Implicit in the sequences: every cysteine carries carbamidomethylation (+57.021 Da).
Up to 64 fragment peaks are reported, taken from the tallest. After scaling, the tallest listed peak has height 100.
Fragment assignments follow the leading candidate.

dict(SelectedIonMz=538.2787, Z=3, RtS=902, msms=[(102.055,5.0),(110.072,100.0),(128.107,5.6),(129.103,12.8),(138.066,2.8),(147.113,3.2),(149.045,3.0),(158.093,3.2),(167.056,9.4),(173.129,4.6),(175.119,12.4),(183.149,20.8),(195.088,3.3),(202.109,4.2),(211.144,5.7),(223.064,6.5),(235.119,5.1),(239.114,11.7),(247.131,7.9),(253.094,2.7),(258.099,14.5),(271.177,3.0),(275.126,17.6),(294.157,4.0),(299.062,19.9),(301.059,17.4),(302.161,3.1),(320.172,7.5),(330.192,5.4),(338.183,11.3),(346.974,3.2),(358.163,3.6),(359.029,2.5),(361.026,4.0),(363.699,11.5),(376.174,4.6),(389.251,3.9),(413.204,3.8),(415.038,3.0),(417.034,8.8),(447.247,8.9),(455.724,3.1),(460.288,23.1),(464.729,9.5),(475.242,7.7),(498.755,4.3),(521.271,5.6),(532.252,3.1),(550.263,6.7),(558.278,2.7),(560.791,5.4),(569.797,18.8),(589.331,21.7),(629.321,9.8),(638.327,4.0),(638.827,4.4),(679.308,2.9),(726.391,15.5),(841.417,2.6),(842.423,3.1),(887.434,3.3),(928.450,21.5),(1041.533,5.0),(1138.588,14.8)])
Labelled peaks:
175.12: y1
389.25: y3
460.29: y4
589.33: y5
726.39: y6
363.70: y6^2
841.42: y7
928.45: y8
464.73: y8^2
1041.53: y9
521.27: y9^2
1138.59: y10
569.80: y10^2
638.33: y11^2
338.18: b3
475.24: b4
887.43: b8
158.09: y1-NH3
271.18: y2-NH3
455.72: y8-H2O^2
560.79: y10-H2O^2
629.32: y11-H2O^2
320.17: b3-H2O
173.13: a2
447.25: a4
183.15: internal PL-CO
211.14: internal PL
235.12: internal HP
239.11: internal TH
247.13: internal HH-CO
253.09: internal DH
275.13: internal HH
358.16: internal THH-H2O
376.17: internal THH
413.20: internal PLSD
550.26: internal PLSDH
679.31: internal PLSDHE
102.06: E immonium
110.07: H immonium
638.83: y11^2+i
Call: VTHHPLSDHEATLR
Probability correct: 50%
Not ruled out: VTHHPISDHEATLR [50%]
Neutral mass: 1611.814 Da

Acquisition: The sample is from Homo sapiens. Fragmentation mode: HCD.